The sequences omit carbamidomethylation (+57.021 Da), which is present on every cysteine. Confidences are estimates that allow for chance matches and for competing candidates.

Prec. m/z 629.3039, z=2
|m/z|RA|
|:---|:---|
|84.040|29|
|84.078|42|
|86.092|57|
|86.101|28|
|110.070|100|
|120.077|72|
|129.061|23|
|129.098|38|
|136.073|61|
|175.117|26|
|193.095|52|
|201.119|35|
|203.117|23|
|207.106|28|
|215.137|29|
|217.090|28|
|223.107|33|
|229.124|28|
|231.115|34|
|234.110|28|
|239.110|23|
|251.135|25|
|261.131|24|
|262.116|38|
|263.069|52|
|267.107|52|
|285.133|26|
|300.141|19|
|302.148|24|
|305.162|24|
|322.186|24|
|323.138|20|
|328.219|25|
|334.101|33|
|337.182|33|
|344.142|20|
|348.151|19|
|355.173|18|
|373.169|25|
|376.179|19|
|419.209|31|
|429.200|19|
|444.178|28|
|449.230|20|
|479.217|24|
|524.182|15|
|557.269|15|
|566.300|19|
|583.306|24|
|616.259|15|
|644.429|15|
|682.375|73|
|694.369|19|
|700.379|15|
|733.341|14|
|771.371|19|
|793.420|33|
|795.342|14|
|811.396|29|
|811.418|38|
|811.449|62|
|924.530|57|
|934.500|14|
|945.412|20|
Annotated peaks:
m/z 175.117: y1 +R
m/z 322.186: y2 +F
m/z 583.306: y4 +FN
m/z 682.375: y5 +V
m/z 811.418: y6 +E
m/z 924.530: y7 +I
m/z 334.101: b3 +ADM[+15.9949]
m/z 305.162: y2-17
m/z 419.209: y3-17
m/z 566.300: y4-17
m/z 793.420: y6-18
m/z 429.200: b4-18
Possible sequences:
#1 ADM[+15.9949]IEVFNFR	firm
Calculated monoisotopic mass: 1256.5860 Da
Precursor error: +5.8 ppm
Backbone bonds with an ion: 6 of 9
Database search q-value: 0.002
From protein: Hydrogenase/urease maturation factor HypB (hypB, Q9ZKU8)
Residues: 184-193
Neutral mass: 1256.593 Da
Order not shown by the fragments: A1-M3, F7-N8

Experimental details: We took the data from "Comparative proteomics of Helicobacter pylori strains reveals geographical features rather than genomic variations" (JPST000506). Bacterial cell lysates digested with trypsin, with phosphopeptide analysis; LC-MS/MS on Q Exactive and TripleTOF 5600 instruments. Experimental condition: organism: Helicobacter pylori. The peptides result from digestion with trypsin.